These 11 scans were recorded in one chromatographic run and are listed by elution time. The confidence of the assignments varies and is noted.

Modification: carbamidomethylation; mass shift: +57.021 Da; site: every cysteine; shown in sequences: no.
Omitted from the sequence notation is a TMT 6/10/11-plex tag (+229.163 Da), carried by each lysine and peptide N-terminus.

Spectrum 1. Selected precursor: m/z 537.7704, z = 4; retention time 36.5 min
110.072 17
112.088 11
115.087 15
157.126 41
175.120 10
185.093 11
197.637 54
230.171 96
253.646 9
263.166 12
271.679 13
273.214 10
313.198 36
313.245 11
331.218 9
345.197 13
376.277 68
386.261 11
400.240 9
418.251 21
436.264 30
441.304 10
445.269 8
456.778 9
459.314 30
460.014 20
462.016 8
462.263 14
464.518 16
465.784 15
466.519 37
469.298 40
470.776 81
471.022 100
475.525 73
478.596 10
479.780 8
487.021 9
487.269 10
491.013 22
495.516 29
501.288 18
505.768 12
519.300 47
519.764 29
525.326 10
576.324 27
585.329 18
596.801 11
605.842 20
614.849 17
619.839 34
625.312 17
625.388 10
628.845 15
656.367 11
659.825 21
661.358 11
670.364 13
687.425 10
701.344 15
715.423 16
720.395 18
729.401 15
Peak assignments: none made
Interpretation: not identified

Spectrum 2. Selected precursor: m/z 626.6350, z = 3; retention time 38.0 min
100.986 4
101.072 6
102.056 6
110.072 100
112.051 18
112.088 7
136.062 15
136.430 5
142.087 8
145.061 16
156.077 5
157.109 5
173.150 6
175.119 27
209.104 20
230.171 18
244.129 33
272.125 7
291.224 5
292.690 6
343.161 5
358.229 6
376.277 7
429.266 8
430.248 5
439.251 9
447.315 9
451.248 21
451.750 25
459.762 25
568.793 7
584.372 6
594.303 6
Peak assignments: none made
Interpretation: unknown

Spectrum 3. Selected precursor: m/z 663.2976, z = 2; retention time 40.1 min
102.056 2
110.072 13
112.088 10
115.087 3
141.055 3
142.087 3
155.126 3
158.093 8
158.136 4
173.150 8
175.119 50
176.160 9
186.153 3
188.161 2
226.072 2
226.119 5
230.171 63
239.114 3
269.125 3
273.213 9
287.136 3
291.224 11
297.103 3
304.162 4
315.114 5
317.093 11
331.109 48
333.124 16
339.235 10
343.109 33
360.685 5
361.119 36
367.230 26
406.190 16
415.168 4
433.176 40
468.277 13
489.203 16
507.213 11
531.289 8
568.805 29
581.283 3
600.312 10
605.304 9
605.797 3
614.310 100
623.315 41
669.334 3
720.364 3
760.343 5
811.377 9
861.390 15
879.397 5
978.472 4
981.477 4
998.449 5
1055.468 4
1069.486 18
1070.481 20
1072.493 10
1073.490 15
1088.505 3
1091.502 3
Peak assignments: 102.056: imm E, 110.072: imm H, 112.088: imm R-NH3, 158.093: y1-NH3, 175.119: y1, 230.171: cleaved tag, 287.136: y2-NH3, 304.162: y2, 339.235: a1, 367.230: b1, 406.190: b5-H3PO4++, 468.277: b2, 531.289: y4, 600.312: a3, 614.310: p-H3PO4++, 760.343: y6-H3PO4, 811.377: b5-H3PO4, 861.390: y7-H3PO4
Interpretation: HTCS(+79.97)NLER
How sure: 95%

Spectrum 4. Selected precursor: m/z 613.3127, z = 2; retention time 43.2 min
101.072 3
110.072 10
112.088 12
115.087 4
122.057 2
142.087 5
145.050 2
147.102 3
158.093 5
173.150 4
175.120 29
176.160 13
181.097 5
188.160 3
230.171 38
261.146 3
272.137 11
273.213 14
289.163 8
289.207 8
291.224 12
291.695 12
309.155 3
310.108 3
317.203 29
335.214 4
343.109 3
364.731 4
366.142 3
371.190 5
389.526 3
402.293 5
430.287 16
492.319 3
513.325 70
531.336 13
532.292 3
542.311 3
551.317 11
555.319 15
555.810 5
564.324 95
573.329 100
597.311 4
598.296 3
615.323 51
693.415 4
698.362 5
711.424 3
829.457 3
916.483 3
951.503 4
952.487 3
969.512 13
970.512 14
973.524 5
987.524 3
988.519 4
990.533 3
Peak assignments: 101.072: imm Q, 112.088: imm R-NH3, 158.093: y1-NH3, 175.120: y1, 230.171: cleaved tag, 272.137: y2-NH3, 289.163: y2, 289.207: a1, 317.203: b1, 402.293: a2, 430.287: b2, 513.325: b3-H3PO4, 564.324: p-H3PO4++, 597.311: y5-H2O, 598.296: y5-NH3, 615.323: y5, 698.362: y6-H3PO4, 711.424: b5-H3PO4
Interpretation: SLT(+79.97)PTQNR
How sure: 90%

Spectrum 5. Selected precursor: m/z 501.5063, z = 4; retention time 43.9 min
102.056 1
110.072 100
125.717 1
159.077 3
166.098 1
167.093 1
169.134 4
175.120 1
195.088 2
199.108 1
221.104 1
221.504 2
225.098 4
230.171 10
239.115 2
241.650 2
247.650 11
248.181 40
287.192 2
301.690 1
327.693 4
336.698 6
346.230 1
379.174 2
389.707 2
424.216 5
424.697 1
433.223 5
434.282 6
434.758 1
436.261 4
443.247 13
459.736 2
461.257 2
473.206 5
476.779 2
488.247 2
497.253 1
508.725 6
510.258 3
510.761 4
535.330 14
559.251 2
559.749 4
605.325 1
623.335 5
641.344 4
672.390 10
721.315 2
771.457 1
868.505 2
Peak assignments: none made
Interpretation: unknown

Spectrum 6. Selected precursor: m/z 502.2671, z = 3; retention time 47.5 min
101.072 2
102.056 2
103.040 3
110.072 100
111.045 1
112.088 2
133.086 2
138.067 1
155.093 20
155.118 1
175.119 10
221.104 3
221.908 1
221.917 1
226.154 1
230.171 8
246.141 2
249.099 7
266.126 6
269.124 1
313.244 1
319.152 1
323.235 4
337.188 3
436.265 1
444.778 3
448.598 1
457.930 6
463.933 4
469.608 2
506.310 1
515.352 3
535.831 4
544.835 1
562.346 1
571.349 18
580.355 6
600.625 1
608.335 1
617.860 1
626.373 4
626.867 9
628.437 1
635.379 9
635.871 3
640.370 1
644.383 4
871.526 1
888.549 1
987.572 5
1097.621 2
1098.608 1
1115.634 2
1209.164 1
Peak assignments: none made
Interpretation: no reliable match

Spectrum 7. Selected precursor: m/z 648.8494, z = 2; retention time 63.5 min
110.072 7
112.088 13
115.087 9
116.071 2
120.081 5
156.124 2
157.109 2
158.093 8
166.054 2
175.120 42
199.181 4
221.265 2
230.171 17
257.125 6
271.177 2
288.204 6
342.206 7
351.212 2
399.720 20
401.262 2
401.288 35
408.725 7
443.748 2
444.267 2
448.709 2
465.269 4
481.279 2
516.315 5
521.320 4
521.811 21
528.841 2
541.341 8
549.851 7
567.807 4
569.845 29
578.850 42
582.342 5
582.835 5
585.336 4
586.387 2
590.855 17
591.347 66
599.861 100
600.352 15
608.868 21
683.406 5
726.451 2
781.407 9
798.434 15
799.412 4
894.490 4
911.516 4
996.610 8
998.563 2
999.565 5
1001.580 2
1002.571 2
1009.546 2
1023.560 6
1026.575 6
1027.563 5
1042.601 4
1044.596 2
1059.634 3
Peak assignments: none made
Interpretation: no peptide assigned

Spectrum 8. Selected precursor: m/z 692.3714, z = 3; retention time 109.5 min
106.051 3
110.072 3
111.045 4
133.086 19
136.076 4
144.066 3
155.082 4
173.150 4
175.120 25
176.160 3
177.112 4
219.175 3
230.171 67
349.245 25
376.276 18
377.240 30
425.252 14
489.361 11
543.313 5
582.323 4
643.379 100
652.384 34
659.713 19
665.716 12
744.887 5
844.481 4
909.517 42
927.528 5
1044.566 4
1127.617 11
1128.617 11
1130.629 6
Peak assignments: none made
Interpretation: unidentified

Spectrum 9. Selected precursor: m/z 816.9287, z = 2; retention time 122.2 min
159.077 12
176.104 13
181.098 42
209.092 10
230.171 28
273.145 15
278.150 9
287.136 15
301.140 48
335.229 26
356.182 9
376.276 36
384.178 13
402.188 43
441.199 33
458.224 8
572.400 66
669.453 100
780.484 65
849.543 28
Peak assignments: none made
Interpretation: unassigned

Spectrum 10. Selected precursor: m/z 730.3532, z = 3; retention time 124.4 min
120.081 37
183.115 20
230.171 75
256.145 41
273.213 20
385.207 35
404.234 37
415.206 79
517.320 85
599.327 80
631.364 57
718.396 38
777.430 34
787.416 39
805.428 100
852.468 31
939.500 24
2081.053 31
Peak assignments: 230.171: cleaved tag, 404.234: b2, 415.206: y4-H3PO4, 517.320: b3, 599.327: y6-H3PO4, 631.364: b4, 718.396: b5, 777.430: a6, 787.416: b6-H2O, 805.428: b6
Interpretation: SSLNSSPWSGLM(+15.99)ALGNS(+79.97)R
How sure: 85%
Alternatives: something unlisted - 15%

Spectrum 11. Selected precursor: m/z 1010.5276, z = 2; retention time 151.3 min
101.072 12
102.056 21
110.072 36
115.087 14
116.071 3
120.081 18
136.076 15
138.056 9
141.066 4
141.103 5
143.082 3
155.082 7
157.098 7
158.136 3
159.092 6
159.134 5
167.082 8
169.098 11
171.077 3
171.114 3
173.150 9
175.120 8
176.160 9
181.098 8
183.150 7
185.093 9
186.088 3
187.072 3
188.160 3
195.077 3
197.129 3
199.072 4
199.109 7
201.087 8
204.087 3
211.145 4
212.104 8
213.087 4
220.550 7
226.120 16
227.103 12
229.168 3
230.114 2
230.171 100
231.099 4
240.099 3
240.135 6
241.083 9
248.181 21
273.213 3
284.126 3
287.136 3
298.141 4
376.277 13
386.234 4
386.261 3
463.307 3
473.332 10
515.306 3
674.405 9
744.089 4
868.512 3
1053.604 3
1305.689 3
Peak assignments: none made
Interpretation: no confident match

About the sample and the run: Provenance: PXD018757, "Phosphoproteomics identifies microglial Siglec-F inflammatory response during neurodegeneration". The sample was prepared from Mus musculus. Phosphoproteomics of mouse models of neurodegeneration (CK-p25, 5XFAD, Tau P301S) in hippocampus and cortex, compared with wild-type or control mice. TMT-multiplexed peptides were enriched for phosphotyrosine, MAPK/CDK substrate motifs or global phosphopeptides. Sample conditions: method: TMT labelled, phosphopeptide enrichment, LC-MS/MS. Enzyme: trypsin. Fragmentation = HCD.